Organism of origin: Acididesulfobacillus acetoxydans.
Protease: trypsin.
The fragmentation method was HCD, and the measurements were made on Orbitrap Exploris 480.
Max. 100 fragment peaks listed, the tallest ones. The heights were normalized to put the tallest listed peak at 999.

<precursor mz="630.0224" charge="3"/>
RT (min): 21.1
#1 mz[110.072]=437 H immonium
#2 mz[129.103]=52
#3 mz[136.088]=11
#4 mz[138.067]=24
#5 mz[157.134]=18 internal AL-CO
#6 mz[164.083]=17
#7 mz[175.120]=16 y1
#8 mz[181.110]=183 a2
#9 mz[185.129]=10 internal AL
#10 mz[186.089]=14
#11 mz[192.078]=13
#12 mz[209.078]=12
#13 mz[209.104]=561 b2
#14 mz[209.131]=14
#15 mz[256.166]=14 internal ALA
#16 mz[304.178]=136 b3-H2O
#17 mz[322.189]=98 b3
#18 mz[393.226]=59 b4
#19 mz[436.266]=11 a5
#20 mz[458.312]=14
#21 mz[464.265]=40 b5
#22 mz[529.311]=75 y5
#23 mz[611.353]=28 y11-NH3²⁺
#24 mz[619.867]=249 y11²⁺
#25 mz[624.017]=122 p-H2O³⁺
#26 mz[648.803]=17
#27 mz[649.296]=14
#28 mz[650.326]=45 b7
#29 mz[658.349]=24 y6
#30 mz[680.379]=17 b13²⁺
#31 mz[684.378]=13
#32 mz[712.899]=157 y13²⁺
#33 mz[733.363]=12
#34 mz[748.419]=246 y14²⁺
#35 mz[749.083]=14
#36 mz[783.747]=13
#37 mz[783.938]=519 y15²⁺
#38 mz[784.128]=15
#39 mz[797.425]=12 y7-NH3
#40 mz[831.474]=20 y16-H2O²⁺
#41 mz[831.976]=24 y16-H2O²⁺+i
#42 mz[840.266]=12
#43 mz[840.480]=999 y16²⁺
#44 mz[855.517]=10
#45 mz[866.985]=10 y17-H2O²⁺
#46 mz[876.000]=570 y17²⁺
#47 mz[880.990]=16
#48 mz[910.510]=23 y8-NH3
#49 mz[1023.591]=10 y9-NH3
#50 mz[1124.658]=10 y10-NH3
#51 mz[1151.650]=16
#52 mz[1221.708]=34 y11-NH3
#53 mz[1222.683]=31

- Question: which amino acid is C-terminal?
  R, arginine.

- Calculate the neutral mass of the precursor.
  Mass (neutral) 1887.045 Da, computed as (m/z − 1.00728) × 3.

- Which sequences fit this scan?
  1. HALAAGEPTLLREPLSGR	99%

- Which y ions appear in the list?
  y1, y5, y6, y11, y13, y14, y15, y16 and y17.

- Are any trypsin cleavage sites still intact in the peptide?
  1; cleavage was missed after R12.